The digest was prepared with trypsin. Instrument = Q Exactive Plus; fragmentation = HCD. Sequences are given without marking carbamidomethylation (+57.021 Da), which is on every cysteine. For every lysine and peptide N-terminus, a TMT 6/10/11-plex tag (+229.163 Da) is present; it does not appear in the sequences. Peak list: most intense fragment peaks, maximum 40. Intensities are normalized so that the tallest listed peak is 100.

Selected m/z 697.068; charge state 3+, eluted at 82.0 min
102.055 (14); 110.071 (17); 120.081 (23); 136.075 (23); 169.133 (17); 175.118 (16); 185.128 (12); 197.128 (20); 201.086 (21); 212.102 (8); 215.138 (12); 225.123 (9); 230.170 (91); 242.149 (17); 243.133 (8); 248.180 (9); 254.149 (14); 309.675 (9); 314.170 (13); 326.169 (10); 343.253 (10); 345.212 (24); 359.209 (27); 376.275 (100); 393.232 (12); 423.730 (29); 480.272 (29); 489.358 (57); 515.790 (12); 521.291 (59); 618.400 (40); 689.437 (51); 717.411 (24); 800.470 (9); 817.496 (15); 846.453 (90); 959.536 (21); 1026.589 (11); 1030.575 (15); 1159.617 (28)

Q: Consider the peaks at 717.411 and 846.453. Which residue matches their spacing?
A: A difference of 129.042 is observed; it matches glutamate (E), residue mass 129.043.

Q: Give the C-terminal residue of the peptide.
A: Lysine, i.e. K.

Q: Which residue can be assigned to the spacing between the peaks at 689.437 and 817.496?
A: The residue matching the gap of 128.059 is glutamine (Q), residue mass 128.059.

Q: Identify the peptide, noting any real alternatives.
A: YQPVELAELQAELK
Confidence: 99%
Close rivals: n/a

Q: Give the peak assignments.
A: [(102.055, "imm. E"), (136.075, "imm. Y"), (169.133, "int PV-28"), (185.128, "int LA"), (197.128, "int PV"), (201.086, "int AE"), (215.138, "int EL-28"), (225.123, "int EL-18"), (230.170, "whole tag"), (242.149, "int LQ"), (243.133, "int EL"), (314.170, "int ELA"), (326.169, "int PVE"), (376.275, "y1"), (393.232, "b1"), (489.358, "y2"), (521.291, "b2"), (618.400, "y3"), (689.437, "y4"), (717.411, "b4"), (800.470, "y5-17"), (817.496, "y5"), (846.453, "b5"), (959.536, "b6"), (1030.575, "b7"), (1159.617, "b8")]

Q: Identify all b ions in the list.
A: b1, b2, b4, b5, b6, b7 and b8.

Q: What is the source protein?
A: Structure-specific endonuclease subunit SLX4 (Slx4, Q6P1D7), residues 1504 to 1517.

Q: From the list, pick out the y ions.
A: y1, y2, y3, y4 and y5.

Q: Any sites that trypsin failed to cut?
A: Missed sites: 0.